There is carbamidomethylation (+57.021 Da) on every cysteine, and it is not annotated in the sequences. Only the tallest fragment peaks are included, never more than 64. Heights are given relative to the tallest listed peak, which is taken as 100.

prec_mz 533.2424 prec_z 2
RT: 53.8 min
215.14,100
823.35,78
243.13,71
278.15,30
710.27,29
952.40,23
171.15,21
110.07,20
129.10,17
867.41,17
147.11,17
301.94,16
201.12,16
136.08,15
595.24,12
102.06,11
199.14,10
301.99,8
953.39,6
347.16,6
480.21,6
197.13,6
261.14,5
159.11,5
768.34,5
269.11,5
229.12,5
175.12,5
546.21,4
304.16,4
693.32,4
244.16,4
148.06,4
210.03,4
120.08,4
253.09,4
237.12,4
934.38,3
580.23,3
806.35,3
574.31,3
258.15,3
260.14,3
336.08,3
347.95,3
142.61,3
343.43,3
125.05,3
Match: LELDDSDMK
Probability correct: 99%
Chemical formula: C43H72N10O19S | Calculated mass: 1064.4696 Da | Backbone bonds with an ion: 7 of 8 | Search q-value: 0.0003
Marked peaks:
102.06	Imm-E
129.10	y(1)-H2O
147.11	y(1)
201.12	LD-CO internal
215.14	a(2)
229.12	LD internal
243.13	b(2)
278.15	y(2)
480.21	y(4)
595.24	y(5)
710.27	y(6)
823.35	y(7)
934.38	y(8)-H2O
952.40	y(8)

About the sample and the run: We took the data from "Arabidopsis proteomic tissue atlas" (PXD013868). Sample species: Arabidopsis thaliana. Recorded for this sample: strain: Columbia-0; genotype: wild type. Proteolysis: trypsin. The mass spectrometer used was Q Exactive HF, with HCD as the fragmentation method.